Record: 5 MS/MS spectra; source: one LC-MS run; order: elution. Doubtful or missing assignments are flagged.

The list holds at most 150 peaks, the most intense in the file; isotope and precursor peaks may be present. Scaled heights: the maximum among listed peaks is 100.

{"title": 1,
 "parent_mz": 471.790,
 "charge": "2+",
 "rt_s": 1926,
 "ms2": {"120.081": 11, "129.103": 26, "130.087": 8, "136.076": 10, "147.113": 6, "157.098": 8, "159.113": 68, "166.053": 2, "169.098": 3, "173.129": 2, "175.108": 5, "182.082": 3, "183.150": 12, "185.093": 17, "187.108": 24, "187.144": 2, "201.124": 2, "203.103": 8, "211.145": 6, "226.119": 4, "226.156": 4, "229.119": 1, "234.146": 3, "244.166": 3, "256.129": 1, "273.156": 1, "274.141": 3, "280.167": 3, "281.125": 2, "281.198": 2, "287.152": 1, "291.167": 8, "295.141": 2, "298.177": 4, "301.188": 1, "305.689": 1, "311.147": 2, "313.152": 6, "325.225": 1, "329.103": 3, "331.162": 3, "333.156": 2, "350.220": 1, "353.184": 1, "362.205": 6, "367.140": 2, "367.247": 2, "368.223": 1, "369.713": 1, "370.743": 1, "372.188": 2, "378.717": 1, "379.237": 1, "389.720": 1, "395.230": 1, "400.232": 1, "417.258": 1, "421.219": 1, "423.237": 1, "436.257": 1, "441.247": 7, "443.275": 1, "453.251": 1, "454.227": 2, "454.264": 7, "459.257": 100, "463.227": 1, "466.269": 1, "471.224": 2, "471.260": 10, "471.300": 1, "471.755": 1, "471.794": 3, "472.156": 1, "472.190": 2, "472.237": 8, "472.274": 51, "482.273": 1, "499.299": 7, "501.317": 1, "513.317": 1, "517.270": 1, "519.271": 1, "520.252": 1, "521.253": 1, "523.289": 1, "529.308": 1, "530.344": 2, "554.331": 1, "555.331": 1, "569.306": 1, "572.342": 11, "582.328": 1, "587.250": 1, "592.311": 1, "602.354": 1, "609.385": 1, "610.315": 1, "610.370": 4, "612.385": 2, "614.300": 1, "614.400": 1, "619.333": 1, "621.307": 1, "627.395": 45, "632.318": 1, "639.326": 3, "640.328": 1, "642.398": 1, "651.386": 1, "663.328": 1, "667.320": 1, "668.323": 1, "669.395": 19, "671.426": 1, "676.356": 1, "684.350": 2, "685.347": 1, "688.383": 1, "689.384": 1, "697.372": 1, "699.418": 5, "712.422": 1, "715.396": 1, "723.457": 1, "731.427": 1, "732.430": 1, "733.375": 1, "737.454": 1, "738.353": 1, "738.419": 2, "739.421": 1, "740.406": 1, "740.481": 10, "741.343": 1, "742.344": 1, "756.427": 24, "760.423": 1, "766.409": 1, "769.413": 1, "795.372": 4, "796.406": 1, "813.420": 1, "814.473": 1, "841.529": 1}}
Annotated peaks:
147.113	y1
417.258	y3
530.344	y4
627.395	y5
740.481	y6
370.743	y6++
841.529	y7
203.103	b2
129.103	y1-H2O
130.087	y1-NH3
400.232	y3-NH3
513.317	y4-NH3
610.370	y5-NH3
305.689	y5-NH3++
723.457	y6-NH3
185.093	b2-H2O
298.177	b3-H2O
395.230	b4-H2O
175.108	a2
471.794	p++
Leading candidate: TTLPIRNK, probable
Modified residues: none
Chemical formula: C41H75N13O12
Looks chimeric with: SVSPIPAGSK (2+, m/z 471.77): b2 187.108, y2 234.146, b3 274.141, y3 291.167, y4 362.205, y5 459.257, y6 572.342, y7 669.395, y8 756.427

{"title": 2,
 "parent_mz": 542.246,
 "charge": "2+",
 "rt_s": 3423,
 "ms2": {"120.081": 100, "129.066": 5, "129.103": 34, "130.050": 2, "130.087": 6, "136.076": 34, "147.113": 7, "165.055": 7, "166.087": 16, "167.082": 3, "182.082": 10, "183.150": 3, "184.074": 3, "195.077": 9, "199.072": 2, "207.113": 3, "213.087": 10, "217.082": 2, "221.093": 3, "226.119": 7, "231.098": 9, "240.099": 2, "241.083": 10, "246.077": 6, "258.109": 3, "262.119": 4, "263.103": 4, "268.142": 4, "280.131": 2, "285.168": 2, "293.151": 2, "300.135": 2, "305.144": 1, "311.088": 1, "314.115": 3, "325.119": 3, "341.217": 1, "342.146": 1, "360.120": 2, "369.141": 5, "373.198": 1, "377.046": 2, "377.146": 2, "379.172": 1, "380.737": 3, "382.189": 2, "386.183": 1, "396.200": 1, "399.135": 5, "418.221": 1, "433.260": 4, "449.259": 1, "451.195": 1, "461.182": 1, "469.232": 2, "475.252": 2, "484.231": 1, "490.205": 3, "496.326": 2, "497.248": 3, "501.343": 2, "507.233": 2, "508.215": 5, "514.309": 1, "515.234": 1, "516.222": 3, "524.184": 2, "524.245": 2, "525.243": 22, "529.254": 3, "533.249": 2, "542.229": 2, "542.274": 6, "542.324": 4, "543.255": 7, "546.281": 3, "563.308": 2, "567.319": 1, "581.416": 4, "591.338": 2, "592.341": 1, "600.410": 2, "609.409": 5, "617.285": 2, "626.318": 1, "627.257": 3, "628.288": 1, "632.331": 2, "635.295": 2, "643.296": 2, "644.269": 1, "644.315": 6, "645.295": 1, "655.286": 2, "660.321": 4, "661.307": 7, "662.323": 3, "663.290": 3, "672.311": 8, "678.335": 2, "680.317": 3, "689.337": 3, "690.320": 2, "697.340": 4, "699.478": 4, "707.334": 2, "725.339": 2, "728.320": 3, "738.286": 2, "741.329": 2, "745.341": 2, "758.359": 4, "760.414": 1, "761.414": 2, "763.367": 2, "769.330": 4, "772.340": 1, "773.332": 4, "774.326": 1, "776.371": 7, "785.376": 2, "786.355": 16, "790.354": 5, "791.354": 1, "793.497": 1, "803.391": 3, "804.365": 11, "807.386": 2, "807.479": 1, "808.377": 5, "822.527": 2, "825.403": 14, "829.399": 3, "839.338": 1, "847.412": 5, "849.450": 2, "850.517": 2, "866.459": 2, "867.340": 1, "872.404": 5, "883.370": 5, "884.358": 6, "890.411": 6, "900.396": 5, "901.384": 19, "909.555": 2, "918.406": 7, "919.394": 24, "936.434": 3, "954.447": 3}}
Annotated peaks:
166.087	y1
280.131	y2
697.340	y5
825.403	y6
954.447	y7
690.320	b5
804.365	b6
918.406	b7
262.119	y2-H2O
263.103	y2-NH3
377.146	y3-NH3
680.317	y5-NH3
808.377	y6-NH3
936.434	y7-H2O
241.083	b2-H2O
369.141	b3-H2O
525.243	b4-H2O
672.311	b5-H2O
786.355	b6-H2O
900.396	b7-H2O
901.384	b7-NH3
451.195	b7-NH3++
231.098	a2
662.323	a5
776.371	a6
890.411	a7
533.249	p-H2O++
240.099	int(EQ-H2O)
258.109	int(EQ)
285.168	int(QR)
418.221	int(RFN)
546.281	int(QRFN)
120.081	imm. F
Leading candidate: EEQRFNNF, secure
Modified residues: none
Chemical formula: C47H66N14O16

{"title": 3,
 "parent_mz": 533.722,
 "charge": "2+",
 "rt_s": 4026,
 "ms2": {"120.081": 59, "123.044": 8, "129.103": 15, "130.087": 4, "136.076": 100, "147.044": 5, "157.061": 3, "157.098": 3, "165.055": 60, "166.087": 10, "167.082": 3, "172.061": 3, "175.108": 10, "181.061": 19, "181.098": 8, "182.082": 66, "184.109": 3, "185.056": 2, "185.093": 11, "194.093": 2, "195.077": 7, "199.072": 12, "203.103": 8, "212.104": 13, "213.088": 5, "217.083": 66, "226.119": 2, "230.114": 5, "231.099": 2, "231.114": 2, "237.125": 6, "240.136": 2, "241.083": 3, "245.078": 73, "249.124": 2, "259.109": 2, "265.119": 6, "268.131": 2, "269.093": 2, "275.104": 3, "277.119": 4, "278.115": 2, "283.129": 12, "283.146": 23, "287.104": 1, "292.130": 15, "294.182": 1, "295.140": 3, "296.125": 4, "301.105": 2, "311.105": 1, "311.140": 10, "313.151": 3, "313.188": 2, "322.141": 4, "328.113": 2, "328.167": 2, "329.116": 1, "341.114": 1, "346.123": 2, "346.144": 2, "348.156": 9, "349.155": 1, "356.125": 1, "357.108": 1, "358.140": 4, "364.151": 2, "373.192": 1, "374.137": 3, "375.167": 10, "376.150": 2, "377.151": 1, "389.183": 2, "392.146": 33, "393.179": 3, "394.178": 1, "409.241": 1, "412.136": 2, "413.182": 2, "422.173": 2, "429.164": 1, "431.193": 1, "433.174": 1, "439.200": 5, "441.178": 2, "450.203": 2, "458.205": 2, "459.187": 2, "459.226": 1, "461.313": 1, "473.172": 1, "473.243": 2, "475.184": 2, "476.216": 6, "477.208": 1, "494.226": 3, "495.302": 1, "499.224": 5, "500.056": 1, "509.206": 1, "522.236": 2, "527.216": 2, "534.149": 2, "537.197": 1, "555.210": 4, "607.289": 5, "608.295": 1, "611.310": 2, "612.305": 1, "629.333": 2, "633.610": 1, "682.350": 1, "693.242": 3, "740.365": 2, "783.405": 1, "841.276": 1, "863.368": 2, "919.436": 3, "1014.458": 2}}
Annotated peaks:
182.082	y1
283.129	y2
245.078	b2
392.146	b3
555.210	b4
265.119	y2-H2O
494.226	y4-H2O
374.137	b3-H2O
537.197	b4-H2O
217.083	a2
364.151	a3
527.216	a4
175.108	int(TT-CO)
185.093	int(TT-H2O)
203.103	int(TT)
212.104	int(QT-H2O)
230.114	int(QT)
249.124	int(EF-CO)
259.109	int(EF-H2O)
277.119	int(EF)
283.146	int(FY-CO)
292.130	int(YQ)
311.140	int(FY)
375.167	int(YQT-H2O)
393.179	int(YQT)
439.200	int(FYQ)
120.081	imm. F
136.076	imm. Y
394.178	int(YQT) 13C
Leading candidate: DEFYQTTY, favoured

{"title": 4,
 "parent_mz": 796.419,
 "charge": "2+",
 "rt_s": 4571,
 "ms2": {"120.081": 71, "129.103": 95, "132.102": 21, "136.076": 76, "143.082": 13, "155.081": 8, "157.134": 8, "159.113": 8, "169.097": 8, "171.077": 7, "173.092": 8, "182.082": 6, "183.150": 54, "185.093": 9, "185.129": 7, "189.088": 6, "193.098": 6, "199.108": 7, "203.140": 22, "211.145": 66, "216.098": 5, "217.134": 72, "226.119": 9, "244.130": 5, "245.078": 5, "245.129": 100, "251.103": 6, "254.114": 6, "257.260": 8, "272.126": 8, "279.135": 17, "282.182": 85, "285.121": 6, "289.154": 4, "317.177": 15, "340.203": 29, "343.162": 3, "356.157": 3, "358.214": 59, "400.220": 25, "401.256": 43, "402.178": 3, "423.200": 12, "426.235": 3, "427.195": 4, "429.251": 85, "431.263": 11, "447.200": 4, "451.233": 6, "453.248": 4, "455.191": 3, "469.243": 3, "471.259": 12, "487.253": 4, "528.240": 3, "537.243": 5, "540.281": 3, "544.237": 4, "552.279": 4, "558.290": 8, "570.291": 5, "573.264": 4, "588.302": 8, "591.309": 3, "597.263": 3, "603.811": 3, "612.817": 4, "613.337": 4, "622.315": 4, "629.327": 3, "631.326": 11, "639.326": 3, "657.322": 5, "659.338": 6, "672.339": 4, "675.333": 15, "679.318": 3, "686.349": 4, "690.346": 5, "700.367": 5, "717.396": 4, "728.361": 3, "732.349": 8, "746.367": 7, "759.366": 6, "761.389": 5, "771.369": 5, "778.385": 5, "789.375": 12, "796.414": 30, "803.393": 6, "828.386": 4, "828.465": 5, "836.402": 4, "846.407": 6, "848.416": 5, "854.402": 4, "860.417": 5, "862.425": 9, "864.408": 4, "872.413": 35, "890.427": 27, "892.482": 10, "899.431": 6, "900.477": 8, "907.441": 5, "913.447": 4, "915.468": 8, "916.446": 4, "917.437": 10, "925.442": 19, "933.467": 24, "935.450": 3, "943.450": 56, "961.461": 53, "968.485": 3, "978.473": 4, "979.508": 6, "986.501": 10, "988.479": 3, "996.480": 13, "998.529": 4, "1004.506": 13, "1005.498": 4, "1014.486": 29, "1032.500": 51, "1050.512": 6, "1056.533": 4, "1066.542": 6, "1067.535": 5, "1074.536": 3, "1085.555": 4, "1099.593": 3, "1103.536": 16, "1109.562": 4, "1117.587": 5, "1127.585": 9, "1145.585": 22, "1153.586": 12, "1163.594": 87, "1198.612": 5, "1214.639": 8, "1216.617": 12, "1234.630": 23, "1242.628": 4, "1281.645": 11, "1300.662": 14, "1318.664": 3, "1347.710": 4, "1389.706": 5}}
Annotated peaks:
132.102	y1
203.140	y2
892.482	y10
979.508	y11
1066.542	y12
1163.594	y13
1234.630	y14
1347.710	y15
245.129	b2
358.214	b3
429.251	b4
613.337	b6
700.367	b7
828.465	b8
1318.664	b14
1389.706	b15
185.129	y2-H2O
471.259	y6-H2O
558.290	y7-H2O
659.338	y8-H2O
746.367	y9-H2O
1145.585	y13-H2O
1216.617	y14-H2O
340.203	b3-H2O
998.529	b10-H2O
1300.662	b14-H2O
686.349	b15-H2O++
217.134	a2
401.256	a4
216.098	int(GGT)
226.119	int(TAA-H2O)
244.130	int(TAA)
254.114	int(PSS-H2O)
272.126	int(PSS)
282.182	int(PLA)
343.162	int(APSS)
400.220	int(PSSK)
487.253	int(PSSKS)
588.302	int(PSSKST)
120.081	imm. F
Leading candidate: FPLAPSSKSTSGGTAAL, secure
Modified residues: none
Chemical formula: C70H114N18O24

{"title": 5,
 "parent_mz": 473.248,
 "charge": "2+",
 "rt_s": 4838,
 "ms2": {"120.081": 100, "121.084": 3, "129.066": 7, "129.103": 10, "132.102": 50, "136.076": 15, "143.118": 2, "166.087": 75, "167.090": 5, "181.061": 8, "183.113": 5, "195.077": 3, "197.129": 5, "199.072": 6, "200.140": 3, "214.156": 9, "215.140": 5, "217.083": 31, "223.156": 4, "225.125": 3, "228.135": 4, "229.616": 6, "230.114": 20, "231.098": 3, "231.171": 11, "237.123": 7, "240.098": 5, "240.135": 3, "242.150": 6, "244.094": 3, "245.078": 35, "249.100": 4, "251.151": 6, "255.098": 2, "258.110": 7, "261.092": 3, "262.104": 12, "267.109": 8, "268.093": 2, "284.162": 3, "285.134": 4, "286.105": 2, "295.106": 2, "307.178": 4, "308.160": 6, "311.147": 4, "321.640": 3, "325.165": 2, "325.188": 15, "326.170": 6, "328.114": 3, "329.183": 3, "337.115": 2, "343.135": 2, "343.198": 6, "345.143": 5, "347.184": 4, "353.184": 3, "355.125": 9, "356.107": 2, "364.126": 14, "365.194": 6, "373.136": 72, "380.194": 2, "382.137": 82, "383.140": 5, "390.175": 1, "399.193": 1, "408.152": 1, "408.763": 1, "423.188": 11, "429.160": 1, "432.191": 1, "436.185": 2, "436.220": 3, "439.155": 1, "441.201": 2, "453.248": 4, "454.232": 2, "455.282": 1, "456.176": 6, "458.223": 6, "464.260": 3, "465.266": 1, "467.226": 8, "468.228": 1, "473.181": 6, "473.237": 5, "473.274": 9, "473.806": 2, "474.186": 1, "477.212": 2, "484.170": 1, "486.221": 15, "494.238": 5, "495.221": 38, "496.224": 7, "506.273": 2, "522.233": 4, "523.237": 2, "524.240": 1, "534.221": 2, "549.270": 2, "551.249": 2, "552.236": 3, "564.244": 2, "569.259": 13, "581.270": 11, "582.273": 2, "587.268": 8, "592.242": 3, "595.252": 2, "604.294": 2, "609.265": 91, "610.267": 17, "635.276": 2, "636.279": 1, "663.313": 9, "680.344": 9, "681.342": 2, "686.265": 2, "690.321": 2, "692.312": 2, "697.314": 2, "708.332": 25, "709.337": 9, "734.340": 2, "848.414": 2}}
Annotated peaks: no ion series assigned
Leading candidate: unassigned

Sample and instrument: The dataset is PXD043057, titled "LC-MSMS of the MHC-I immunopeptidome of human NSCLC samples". In terms of species, the sample is from Homo sapiens. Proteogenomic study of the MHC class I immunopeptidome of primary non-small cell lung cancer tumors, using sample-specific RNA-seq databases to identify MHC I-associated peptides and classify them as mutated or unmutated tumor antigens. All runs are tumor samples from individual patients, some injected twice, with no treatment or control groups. Recorded for this sample: material: lung tumor tissue; clinical group: non-small cell lung carcinoma; extract: MHC class I immunoprecipitation (W6/32), eluted peptides. Protease digestion: not performed. Data were collected on orbitrap.